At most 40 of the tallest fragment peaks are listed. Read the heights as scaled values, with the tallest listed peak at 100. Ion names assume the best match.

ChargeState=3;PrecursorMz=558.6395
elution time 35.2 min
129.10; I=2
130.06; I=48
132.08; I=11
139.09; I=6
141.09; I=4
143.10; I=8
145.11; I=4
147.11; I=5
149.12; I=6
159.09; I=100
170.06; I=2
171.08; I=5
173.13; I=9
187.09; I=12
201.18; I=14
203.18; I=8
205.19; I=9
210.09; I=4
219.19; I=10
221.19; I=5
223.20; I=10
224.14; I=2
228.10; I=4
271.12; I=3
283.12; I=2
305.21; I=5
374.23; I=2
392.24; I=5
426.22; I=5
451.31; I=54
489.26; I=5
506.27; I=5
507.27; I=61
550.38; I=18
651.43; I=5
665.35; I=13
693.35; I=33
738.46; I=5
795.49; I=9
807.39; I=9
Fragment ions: {"451.31": "y1 +K(+304.21)", "550.38": "y2 +V", "651.43": "y3 +T", "738.46": "y4 +S", "795.49": "y5 +G", "392.24": "b1 +(+304.21)-S", "507.27": "b2 +D", "693.35": "b3 +W", "489.26": "b2-H2O", "665.35": "a3", "159.09": "W immonium", "305.21": "tag ion"}
Rank 1: (+304.21)-SDWWGSTVK(+304.21)
Assignment confidence: 0.99
Modified residues: an iTRAQ 8-plex tag on the N-terminus and an iTRAQ 8-plex tag on K9; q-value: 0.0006

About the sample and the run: Enzyme used for proteolysis: trypsin. Analysis was carried out on Q Exactive.